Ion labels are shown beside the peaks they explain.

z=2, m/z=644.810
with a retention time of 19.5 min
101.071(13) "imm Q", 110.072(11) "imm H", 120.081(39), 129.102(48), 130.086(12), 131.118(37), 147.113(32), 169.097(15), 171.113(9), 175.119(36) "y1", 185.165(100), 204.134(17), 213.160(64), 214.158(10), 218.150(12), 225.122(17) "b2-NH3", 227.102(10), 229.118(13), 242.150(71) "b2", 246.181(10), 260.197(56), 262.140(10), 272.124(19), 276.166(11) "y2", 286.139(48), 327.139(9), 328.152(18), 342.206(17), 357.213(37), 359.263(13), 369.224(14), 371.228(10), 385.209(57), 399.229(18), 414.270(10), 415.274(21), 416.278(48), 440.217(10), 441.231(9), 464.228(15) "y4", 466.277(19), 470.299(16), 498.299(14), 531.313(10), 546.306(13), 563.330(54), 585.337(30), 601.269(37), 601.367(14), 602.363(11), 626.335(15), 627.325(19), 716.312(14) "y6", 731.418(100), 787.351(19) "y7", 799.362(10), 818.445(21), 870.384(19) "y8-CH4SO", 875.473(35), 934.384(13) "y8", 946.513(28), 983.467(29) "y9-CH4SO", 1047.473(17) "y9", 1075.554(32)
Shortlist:
* LQLM(ox)ADHGMTR - 0.90
Modified residues: oxidation on M4
Chemical formula: C52H89N17O17S2
Monoisotopic mass: 1287.6064 Da
Bond coverage: 7 of 10
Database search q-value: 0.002
Measured neutral mass: 1287.605 Da
Residues whose order the peaks leave open: L1-Q2, D6-H7, G8-M9

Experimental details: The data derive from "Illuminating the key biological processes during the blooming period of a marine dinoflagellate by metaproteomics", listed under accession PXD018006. Species: Prorocentrum donghaiense. The sample: material: cells (field phytoplankton); setting: coastal sea, dinoflagellate bloom area; extract: tryptic peptides, high-pH reversed-phase fraction. The protease used was trypsin. Acquisition: HCD on Q Exactive HF.